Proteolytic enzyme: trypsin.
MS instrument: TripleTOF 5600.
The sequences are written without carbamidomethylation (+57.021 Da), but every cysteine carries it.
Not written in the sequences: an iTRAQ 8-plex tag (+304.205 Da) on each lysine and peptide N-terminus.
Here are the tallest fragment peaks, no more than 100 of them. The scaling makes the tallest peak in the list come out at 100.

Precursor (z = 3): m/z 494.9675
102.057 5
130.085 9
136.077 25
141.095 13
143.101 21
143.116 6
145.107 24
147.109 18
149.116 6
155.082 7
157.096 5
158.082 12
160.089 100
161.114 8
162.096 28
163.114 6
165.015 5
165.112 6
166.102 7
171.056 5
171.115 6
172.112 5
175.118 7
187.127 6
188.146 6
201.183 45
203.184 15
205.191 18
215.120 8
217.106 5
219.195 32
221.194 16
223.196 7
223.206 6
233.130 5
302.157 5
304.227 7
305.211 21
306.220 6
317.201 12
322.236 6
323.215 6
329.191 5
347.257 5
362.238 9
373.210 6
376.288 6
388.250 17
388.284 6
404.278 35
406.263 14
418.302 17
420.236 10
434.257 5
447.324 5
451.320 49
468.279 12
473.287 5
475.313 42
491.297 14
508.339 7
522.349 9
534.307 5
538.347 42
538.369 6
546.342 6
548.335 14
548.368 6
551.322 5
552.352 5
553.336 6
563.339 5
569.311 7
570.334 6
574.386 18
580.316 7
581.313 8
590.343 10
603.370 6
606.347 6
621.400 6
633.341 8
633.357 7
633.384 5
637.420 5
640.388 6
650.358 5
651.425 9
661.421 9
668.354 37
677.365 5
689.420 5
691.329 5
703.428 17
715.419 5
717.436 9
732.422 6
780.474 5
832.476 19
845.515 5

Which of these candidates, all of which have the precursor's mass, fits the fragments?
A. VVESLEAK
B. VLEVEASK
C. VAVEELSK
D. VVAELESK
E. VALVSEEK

C
How many b and y ions match? 3 for A, 3 for B, 9 for C, 6 for D and 3 for E.

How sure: 99%
Peak annotations: 451.320 = y1 | 538.347 = y2 | 651.425 = y3 | 780.474 = y4 | 404.278 = b1 | 475.313 = b2 | 574.386 = b3 | 703.428 = b4 | 832.476 = b5 | 376.288 = a1 | 447.324 = a2 | 305.211 = intact tag